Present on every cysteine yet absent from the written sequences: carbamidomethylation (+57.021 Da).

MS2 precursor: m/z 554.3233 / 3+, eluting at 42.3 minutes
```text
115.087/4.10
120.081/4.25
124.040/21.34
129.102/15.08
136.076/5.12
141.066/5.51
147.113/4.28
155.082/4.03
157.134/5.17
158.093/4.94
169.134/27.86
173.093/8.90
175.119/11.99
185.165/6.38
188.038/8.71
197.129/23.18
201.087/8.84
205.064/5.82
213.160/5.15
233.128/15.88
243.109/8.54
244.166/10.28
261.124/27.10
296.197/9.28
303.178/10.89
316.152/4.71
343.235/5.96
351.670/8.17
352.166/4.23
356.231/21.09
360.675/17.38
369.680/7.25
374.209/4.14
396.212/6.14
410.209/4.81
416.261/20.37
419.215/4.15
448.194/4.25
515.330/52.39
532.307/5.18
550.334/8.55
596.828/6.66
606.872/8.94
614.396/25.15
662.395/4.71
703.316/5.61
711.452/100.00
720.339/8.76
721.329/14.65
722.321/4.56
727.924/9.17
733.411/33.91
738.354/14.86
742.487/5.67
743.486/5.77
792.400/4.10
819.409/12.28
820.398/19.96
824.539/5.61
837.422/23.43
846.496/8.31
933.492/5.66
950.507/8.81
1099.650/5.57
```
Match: QAGAHTTAVLPVVLAGR
Probability: 99%
PTMs: none; Calculated mass: 1659.9420 Da; Error: +3.6 ppm; Bonds covered: 8 of 16; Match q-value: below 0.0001; From protein: PAS domain-containing protein (FRAAL5693, Q0RDZ1); Protein positions: 661-677; Taxon: Frankia alni; Observed mass: 1659.948 Da; Order not fixed by the main ion series: Q1-A8, A15-G16
What each peak is:
711.452: y7
515.330: y5
169.134: internal-PV-CO
614.396: y6
837.422: b9
197.129: internal-PV
356.231: y7(2+)
416.261: y4
820.398: b9-NH3
360.675: b8-H2O(2+)
738.354: b8
721.329: b8-NH3
819.409: b9-H2O
175.119: y1
303.178: y3
296.197: internal-PVV
173.093: internal-TA
950.507: b10
720.339: b8-H2O
369.680: b8(2+)
185.165: internal-VL-CO
824.539: y8
213.160: internal-VL
158.093: y1-NH3
410.209: b9-H2O(2+)
448.194: b5-NH3
419.215: b9(2+)
155.082: internal-TA-H2O

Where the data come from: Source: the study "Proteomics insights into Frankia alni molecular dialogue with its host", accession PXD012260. The sample was obtained from Frankia alni ACN14a. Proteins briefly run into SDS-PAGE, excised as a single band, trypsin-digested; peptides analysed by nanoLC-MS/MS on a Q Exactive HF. The sample: strain: ACN14a. The digesting enzyme was trypsin.